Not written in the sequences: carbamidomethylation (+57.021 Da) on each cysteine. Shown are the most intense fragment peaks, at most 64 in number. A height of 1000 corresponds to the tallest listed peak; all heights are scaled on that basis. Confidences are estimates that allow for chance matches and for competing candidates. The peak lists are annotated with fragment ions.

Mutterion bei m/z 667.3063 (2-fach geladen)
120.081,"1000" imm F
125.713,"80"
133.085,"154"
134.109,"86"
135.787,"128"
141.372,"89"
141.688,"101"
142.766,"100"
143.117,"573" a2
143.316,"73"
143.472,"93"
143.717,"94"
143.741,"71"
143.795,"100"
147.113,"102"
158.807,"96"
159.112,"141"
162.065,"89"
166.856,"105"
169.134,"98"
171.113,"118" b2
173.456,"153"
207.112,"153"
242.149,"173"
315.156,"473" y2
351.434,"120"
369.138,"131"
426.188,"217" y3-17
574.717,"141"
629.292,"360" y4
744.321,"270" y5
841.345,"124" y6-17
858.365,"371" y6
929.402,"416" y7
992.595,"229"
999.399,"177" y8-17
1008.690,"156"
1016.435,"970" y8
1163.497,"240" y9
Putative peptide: GLFSANDWQCK[Label:13C(6)15N(2)] (prob. 99%)
PTMs: a heavy SILAC label on K11 | Chemical formula: C52[13C]6H84N14[15N]2O18S | Precursor mass error: -2.4 ppm | Share of listed intensity explained: 63% | Cleavages seen: 7 of 10 | Source protein: Zinc finger Ran-binding domain-containing protein 2 (ZRANB2, O95218) | Residues whose order the peaks leave open: G1-L2, W8-Q9, C10-K11

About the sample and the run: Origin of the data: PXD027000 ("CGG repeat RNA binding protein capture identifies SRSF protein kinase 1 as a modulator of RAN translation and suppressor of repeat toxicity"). This sample is of Homo sapiens origin. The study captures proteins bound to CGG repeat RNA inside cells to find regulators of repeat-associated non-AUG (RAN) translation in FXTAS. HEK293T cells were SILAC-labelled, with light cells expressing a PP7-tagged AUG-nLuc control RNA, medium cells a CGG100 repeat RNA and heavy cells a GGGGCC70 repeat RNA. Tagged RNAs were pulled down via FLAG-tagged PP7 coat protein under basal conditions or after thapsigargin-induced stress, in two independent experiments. The sample: strain: HEK293T; material: cells; extract: FLAG pull-down of PP7-tagged RNA. Enzyme used for proteolysis: trypsin. Instrument: Orbitrap Fusion, HCD.